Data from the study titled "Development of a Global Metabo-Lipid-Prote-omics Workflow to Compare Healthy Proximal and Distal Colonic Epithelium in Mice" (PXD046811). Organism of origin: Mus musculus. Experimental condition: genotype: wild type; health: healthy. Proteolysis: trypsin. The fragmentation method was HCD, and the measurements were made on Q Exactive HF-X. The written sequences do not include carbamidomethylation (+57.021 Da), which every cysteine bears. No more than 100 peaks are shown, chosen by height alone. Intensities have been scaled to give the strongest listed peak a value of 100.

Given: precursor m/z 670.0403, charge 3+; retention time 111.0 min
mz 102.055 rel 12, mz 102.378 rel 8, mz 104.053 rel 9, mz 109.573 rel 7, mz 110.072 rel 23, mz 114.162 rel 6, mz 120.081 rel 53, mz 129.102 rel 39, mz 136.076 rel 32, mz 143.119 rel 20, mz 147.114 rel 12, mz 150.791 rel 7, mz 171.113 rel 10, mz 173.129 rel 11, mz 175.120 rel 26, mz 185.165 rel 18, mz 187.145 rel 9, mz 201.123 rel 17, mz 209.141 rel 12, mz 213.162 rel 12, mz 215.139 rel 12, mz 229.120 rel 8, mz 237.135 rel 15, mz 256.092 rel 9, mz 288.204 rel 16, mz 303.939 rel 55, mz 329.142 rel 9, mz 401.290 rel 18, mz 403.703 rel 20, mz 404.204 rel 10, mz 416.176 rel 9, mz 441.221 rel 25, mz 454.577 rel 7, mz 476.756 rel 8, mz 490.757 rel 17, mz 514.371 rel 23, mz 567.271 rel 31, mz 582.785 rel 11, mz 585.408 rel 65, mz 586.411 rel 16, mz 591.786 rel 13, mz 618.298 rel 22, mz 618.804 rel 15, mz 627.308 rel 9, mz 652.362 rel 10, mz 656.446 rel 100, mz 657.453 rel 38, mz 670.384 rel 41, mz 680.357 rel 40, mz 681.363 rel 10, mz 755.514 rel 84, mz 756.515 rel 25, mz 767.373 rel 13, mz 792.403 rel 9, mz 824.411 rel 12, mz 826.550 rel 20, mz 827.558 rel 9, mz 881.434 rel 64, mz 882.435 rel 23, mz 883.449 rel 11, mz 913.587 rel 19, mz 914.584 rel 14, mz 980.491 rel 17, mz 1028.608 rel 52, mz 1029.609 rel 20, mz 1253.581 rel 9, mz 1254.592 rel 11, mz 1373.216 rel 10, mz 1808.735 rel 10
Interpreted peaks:
110.072 imm. H
143.119 int. AV-CO
171.113 int. AV
173.129 int. LS-CO
175.120 y(1)
201.123 int. LS
209.141 a(2)
237.135 b(2)
288.204 y(2)
401.290 y(3)
403.703 b(8)-H2O²⁺
404.204 b(8)-H2O²⁺ 13C
441.221 b(9)²⁺
490.757 b(10)²⁺
514.371 y(4)
567.271 b(5)
582.785 b(12)-H2O²⁺
585.408 y(5)
586.411 y(5) 13C
591.786 b(12)²⁺
618.298 b(13)-H2O²⁺
618.804 b(13)-H2O²⁺ 13C
627.308 b(13)²⁺
652.362 a(6)
656.446 y(6)
657.453 y(6) 13C
680.357 b(6)
681.363 b(6) 13C
755.514 y(7)
756.515 y(7) 13C
824.411 b(8)
826.550 y(8)
827.558 y(8) 13C
881.434 b(9)
882.435 b(9) 13C
913.587 y(9)
914.584 y(9) 13C
980.491 b(10)
1028.608 y(10)
1029.609 y(10) 13C
1253.581 b(13)
1254.592 b(13) 13C
What it could be:
1) HVVCALSGGVDSAVAALLLR	confident
Calculated monoisotopic mass: 2007.0935 Da
Error: +2.8 ppm
Bond coverage: 15 of 19
Protein's organism: Mus musculus